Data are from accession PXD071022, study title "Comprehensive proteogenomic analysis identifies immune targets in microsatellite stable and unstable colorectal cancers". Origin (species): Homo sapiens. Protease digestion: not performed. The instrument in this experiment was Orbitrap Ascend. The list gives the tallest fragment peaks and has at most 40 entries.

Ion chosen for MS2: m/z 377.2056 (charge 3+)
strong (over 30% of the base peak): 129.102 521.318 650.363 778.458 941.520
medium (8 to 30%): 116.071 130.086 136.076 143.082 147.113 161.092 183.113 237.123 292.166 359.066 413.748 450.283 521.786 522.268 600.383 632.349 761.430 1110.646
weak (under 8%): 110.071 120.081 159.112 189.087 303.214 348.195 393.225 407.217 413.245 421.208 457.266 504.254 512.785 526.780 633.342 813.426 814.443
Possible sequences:
- STYKEAFRK (very strong)
Mods: none; Elemental formula: C51H80N14O15; Mass error: +2.0 ppm; Bonds covered: 8 of 8; Taxon: Homo sapiens; Order not fixed by the main ion series: none
Labelled peaks: imm F = 120.081, y1-H2O = 129.102, y1-NH3 = 130.086, imm Y = 136.076, y1 = 147.113, a2 = 161.092, b2 = 189.087, internal YK = 292.166, y2 = 303.214, y8+++ = 348.195, internal YKE = 421.208, y3 = 450.283, internal EAFR = 504.254, y8-H2O++ = 512.785, y4 = 521.318, y8++ = 521.786, y5-H2O = 632.349, y5-NH3 = 633.342, y5 = 650.363, y6-NH3 = 761.430, y6 = 778.458, y7 = 941.520